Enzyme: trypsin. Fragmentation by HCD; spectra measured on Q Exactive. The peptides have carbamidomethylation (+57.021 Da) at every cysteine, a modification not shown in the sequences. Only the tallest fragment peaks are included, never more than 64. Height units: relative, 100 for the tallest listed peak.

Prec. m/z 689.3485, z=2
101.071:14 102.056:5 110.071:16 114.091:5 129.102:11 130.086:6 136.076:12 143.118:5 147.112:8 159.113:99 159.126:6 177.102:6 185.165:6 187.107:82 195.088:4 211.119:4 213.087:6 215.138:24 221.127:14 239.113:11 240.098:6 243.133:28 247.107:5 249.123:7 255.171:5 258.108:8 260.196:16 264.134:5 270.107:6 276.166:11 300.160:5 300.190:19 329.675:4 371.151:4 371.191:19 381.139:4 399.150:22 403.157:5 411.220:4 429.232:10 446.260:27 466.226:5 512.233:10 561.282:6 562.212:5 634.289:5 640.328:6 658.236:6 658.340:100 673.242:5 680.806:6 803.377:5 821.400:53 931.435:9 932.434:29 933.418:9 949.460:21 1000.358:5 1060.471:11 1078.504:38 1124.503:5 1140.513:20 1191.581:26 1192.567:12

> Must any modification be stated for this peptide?
No.

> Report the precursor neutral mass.
Mass (neutral) 1376.682 Da, computed as (m/z − 1.00728) × 2.

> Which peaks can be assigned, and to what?
147.112: y1
260.196: y2
446.260: y4
561.282: y5
658.340: y6
329.675: y6++
821.400: y7
949.460: y8
1078.504: y9
1191.581: y10
187.107: b2
300.190: b3
429.232: b4
932.434: b8
129.102: y1-H2O
130.086: y1-NH3
640.328: y6-H2O
466.226: y8-H2O++
411.220: b4-H2O
159.113: a2
213.087: internal-PD
215.138: internal-LE-CO
240.098: internal-EQ-H2O
243.133: internal-LE
258.108: internal-EQ
270.107: internal-PDG
371.191: internal-LEQ
399.150: internal-PDGE
512.233: internal-PDGEL
101.071: Imm-Q
102.056: Imm-E
136.076: Imm-Y

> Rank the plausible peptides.
SVLEQYPDGELK - 0.99